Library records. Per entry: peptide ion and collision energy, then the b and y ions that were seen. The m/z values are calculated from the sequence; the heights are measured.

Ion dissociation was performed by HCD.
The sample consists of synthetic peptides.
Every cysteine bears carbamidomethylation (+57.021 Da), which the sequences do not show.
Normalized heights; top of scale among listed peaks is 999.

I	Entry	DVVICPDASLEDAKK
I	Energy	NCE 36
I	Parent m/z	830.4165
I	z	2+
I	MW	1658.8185
(147.1128;73) y1;(215.1026;999) b2;(275.2078;76) y2;(314.1711;716) b3;(346.2449;97) y3;(427.2551;32) b4;(461.2718;87) y4;(537.2773;41) y10++;(590.3144;86) y5;(617.2926;69) y11++;
(703.3985;58) y6;(790.4305;106) y7;(799.3655;48) b7;(861.4677;145) y8;(976.4946;49) y9;(1073.5474;457) y10;(1233.5780;172) y11;(1346.6620;91) y12
//

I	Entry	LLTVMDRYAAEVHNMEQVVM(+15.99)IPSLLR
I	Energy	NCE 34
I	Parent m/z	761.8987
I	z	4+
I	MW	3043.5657
(175.1190;141) y1;(227.1754;124) b2;(288.2030;18) y2;(293.1896;158) y5++;(328.2231;28) b3;(401.2871;21) y3;(472.7835;17) y8++;(488.3191;76) y4;(585.3719;999) y5;(625.3027;17) b16+++;
(673.3589;20) b6;(698.4559;202) y6;(750.3874;53) b13++;(807.4089;104) b14++;(829.4600;20) b7;(845.4913;249) y7;(872.9291;48) b15++;(873.4344;75) y22+++;(937.4504;245) b16++;(944.5598;74) y8;
(992.5234;20) b8;(1001.4797;370) b17++;(1051.0139;206) b18++;(1100.5481;68) b19++;(1134.5975;24) b10;(1174.0658;35) b20++;(1263.6401;40) b11;(1362.7086;60) b12;(1499.7675;27) b13
//

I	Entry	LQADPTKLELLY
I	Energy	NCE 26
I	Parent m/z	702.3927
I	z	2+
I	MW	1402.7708
(182.0812;366) y1;(242.1499;999) b2;(295.1652;567) y2;(313.1870;233) b3;(377.7083;5) b7++;(408.2493;39) y3;(428.2140;419) b4;(434.2504;22) b8++;(488.7893;18) y8++;(498.7717;336) b9++;
(525.2667;14) b5;(537.2919;22) y4;(546.3028;93) y9++;(555.3137;816) b10++;(611.8557;333) b11++;(626.3144;70) b6;(645.8506;31) y11++;(650.3760;10) y5;(754.4094;49) b7;(778.4709;22) y6;
(867.4935;73) b8;(879.5186;15) y7;(976.5714;368) y8;(996.5360;348) b9;(1091.5983;153) y9;(1109.6201;936) b10;(1162.6354;440) y10;(1222.7042;210) b11;(1290.6940;4) y11
//

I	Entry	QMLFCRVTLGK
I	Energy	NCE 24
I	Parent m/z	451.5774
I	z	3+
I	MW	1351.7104
(147.1128;99) y1;(204.1343;74) y2;(317.2183;20) y3;(337.2214;20) y6++;(417.2367;460) y7++;(418.2660;20) y4;(490.7709;999) y8++;(547.3130;846) y9++;(603.8098;104) b10++;(612.8332;101) y10++
//

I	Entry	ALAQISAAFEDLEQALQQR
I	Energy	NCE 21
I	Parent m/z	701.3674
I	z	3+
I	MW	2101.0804
(175.1190;218) y1;(303.1775;464) y2;(372.2116;126) y6++;(431.2361;999) y3;(436.7329;92) y7++;(544.3202;713) y4;(550.7884;84) y9++;(584.3402;147) b6;(615.3573;802) y5;(655.3774;214) b7;
(688.8439;114) y11++;(726.4145;494) b8;(743.4158;594) y6;(872.4584;471) y7;(873.4828;343) b9;(1002.5255;108) b10;(1100.5695;110) y9;(1117.5524;355) b11;(1230.6365;164) b12
//

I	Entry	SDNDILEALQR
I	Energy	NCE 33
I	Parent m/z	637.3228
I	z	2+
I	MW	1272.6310
(175.1190;350) y1;(203.0663;159) b2;(303.1775;99) y2;(317.1092;73) b3;(416.2616;131) y3;(432.1361;468) b4;(487.2987;312) y4;(545.2202;55) b5;(616.3413;508) y5;(729.4254;999) y6;
(842.5094;202) y7;(957.5364;137) y8;(1071.5793;54) y9
//

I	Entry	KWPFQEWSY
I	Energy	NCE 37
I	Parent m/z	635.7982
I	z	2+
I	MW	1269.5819
(182.0812;999) y1;(269.1132;552) y2;(315.1815;124) b2;(412.2343;36) b3;(455.1925;31) y3;(559.3027;52) b4;(687.3613;44) b5;(816.4039;101) b6;(1002.4832;26) b7
//

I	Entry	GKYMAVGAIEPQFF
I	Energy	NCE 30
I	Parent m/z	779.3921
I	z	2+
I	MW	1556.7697
(166.0863;233) y1;(186.1237;132) b2;(313.1547;999) y2;(538.2660;472) y4;(551.2646;113) b5;(623.3184;98) b12++;(650.3331;308) b6;(778.3916;150) b8;(891.4757;180) b9;(1020.5182;415) b10;
(1245.6296;493) b12
//

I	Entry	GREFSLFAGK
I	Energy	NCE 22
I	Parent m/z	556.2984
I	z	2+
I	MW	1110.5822
(147.1128;464) y1;(204.1343;951) y2;(214.1299;105) b2;(268.1656;48) y5++;(275.1714;643) y3;(343.1725;40) b3;(422.2398;269) y4;(454.7349;65) b8++;(527.7877;62) y9++;(535.3239;41) y5;
(577.2729;53) b5;(622.3559;57) y6;(690.3569;423) b6;(837.4254;679) b7;(898.4669;129) y8;(908.4625;999) b8;(965.4839;682) b9
//

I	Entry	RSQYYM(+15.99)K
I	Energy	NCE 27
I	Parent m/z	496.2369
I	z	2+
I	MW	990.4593
(147.1128;493) y1;(294.1482;337) y2;(349.6665;160) b5++;(372.1990;70) b3;(457.2115;75) y3;(535.2623;619) b4;(698.3256;999) b5;(845.3610;501) b6
//

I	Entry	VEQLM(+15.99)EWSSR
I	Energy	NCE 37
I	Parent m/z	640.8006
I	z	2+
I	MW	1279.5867
(175.1190;329) y1;(229.1183;780) b2;(262.1510;241) y2;(349.1830;769) y3;(357.1768;405) b3;(406.1738;48) y6++;(462.7158;26) y7++;(470.2609;39) b4;(535.2623;999) y4;(664.3049;856) y5;
(811.3403;473) y6;(924.4244;293) y7;(1052.4829;157) y8;(1181.5255;43) y9
//

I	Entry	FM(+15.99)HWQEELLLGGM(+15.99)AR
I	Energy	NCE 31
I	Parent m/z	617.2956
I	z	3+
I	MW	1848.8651
(175.1190;120) y1;(310.6629;64) y6++;(432.1700;50) b3;(438.1789;64) b6++;(450.2129;110) y4;(502.7002;166) b7++;(507.2344;999) y5;(559.2422;162) b8++;(615.7842;20) b9++;(620.3185;631) y6;
(733.4025;172) y7;(746.3079;79) b5;(846.4866;25) y8;(875.3505;66) b6;(1004.3931;261) b7;(1117.4772;269) b8;(1230.5612;95) b9
//